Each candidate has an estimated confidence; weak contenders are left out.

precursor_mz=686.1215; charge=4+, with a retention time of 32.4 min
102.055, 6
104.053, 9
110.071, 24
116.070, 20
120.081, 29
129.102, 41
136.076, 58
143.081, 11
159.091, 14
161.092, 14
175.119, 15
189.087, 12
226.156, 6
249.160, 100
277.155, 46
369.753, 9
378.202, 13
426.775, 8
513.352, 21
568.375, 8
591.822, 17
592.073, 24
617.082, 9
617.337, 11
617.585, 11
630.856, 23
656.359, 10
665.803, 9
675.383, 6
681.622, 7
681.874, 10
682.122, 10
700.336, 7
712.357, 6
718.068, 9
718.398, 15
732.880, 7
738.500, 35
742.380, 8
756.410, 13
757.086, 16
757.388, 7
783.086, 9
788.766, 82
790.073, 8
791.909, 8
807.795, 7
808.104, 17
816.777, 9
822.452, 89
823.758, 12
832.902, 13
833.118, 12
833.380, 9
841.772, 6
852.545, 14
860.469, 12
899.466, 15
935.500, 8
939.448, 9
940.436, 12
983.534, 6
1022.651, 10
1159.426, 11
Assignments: 249.160 = a2, 822.452 = y22^3, 788.766 = y21^3, 136.076 = immonium Y, 277.155 = b2, 738.500 = y6, 592.073 = y21^4 M+1, 513.352 = y4, 591.822 = y21^4, 175.119 = y1, 718.398 = y19^3 M+1, 852.545 = y7, 378.202 = b3, 756.410 = y20^3, 617.337 = y22^4 M+1, 617.585 = y22^4 M+2, 681.874 = prec-NH3^4, 682.122 = prec-NH3^4 M+1, 1022.651 = y9, 369.753 = y6^2, 718.068 = y19^3, 617.082 = y22^4, 104.053 = immonium M, 426.775 = y7^2, 568.375 = y10^2, 681.622 = prec-H2O^4, 102.055 = immonium E, 226.156 = int. PK
Plausible peptides:
- YITPDEAERLSAMELGLNPKPLKR 0.90
Mods: none; Chemical formula: C121H201N33O37S; Calculated mass: 2740.4582 Da; Intensity explained: 60%; Cleavages seen: 10 of 23; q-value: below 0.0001; Species: Akkermansia muciniphila; Measured neutral mass: 2740.457 Da; Stretches of unproven order: Y1-I2, E6-E14, G16-L17, P19-K20, P21-K23

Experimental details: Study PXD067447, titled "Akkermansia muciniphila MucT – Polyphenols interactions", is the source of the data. The material is from Akkermansia muciniphila ATCC BAA-835. Recorded for this sample: strain: MucT (ATCC BAA-835); material: cells; medium: basal medium; treatment: vehicle control; time: 21 h. The proteins had been digested by trypsin. Spectra were acquired by HCD fragmentation; the instrument was Orbitrap Exploris 480.